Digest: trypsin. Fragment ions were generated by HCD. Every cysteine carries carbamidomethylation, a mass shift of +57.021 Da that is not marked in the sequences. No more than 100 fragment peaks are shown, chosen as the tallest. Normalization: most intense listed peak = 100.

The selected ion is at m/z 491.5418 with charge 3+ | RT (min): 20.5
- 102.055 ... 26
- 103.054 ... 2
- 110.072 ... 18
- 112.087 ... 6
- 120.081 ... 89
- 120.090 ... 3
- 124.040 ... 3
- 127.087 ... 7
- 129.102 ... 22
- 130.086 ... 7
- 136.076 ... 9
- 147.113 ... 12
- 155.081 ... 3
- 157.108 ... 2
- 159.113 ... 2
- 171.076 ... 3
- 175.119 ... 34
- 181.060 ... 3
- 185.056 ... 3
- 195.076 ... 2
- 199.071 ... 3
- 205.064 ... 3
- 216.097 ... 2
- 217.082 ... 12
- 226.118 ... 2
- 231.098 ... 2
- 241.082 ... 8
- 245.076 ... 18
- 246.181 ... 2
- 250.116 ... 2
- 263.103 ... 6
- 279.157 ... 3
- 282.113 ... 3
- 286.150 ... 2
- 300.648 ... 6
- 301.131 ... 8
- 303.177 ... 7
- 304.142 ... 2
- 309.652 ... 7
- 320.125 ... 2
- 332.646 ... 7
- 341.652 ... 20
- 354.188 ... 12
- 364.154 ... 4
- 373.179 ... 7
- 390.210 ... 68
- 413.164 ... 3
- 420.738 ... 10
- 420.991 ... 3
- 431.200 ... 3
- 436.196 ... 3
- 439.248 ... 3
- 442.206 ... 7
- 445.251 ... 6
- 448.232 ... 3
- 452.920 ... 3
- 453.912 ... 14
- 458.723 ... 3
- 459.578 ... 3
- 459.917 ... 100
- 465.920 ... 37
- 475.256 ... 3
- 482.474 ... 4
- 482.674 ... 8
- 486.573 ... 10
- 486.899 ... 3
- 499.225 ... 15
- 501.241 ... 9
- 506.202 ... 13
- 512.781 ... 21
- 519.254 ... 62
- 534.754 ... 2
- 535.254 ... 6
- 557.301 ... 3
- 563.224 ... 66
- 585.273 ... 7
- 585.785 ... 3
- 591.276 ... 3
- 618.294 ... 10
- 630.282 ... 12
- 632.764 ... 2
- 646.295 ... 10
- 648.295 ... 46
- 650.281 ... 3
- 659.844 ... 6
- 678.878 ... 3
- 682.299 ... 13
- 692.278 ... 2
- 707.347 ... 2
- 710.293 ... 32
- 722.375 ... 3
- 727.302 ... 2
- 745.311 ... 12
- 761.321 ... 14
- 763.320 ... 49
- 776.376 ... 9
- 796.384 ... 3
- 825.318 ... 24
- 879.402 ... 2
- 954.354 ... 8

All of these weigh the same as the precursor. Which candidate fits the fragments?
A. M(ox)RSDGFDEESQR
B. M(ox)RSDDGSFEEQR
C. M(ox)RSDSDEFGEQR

Candidate A.

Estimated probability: 99%
Ion assignments: [(102.055, "E immonium"), (112.087, "R-NH3 immonium"), (120.081, "F immonium"), (157.108, "y1-H2O"), (175.119, "y1"), (199.071, "int ES-H2O"), (216.097, "int SQ"), (217.082, "int ES"), (245.076, "int DE"), (263.103, "int FD"), (282.113, "b5(2+)"), (286.150, "y2-NH3"), (303.177, "y2"), (304.142, "b2"), (320.125, "int DGF"), (373.179, "y3-NH3"), (390.210, "y3"), (413.164, "b7(2+)"), (442.206, "b4-CH4SO"), (499.225, "b5-CH4SO"), (501.241, "y4-H2O"), (506.202, "b4"), (519.254, "y4"), (563.224, "b5"), (630.282, "y5-H2O"), (646.295, "b6-CH4SO"), (648.295, "y5"), (682.299, "a6"), (692.278, "b6-H2O"), (710.293, "b6"), (745.311, "y6-H2O"), (761.321, "b7-CH4SO"), (763.320, "y6"), (825.318, "b7"), (954.354, "b8")]